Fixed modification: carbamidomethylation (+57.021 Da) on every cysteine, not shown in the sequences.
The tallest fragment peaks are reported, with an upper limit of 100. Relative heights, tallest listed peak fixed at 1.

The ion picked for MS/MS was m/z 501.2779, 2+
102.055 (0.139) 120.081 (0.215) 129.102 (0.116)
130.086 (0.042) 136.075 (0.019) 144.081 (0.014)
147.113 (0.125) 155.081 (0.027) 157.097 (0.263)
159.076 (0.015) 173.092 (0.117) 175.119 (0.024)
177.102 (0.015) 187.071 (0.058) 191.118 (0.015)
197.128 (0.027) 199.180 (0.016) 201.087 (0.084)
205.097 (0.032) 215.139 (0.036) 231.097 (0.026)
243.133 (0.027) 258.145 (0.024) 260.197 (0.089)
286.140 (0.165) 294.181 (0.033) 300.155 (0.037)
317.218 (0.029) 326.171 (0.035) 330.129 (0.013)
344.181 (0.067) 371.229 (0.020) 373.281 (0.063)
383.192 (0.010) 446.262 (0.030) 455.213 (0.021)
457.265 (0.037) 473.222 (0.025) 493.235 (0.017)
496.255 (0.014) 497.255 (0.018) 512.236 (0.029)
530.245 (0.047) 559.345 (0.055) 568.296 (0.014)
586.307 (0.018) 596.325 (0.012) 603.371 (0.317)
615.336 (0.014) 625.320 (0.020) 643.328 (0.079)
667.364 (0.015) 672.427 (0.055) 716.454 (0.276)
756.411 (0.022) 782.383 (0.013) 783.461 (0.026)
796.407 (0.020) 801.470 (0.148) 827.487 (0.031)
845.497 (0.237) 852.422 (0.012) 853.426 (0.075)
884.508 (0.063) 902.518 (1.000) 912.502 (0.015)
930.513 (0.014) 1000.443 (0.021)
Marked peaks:
y1: 147.113
y2: 260.197
y3: 317.218
y4: 446.262
y5: 559.345
y6: 672.427
y7: 801.470
y8: 930.513
b2: 201.087
b3: 330.129
y1-H2O: 129.102
y1-NH3: 130.086
y7-H2O: 783.461
y8-H2O: 912.502
a2: 173.092
imm(E): 102.055
Putative IDs:
- AEELLEGLK, 0.99
Molecular formula: C44H76N10O16 | Calculated mass: 1000.5441 Da | Bonds covered: 8 of 8 | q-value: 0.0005 | Measured neutral mass: 1000.541 Da | Order taken from the database: none

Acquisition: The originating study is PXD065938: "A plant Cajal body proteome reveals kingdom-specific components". Origin (species): Nicotiana benthamiana. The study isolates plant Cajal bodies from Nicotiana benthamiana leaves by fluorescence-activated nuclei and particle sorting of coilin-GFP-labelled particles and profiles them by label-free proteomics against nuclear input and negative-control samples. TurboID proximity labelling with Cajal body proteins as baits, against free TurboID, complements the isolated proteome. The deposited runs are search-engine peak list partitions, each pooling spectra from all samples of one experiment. The protease used was trypsin. The peak lists were processed by MaxQuant, which moves fragments of known charge to their 1+ m/z.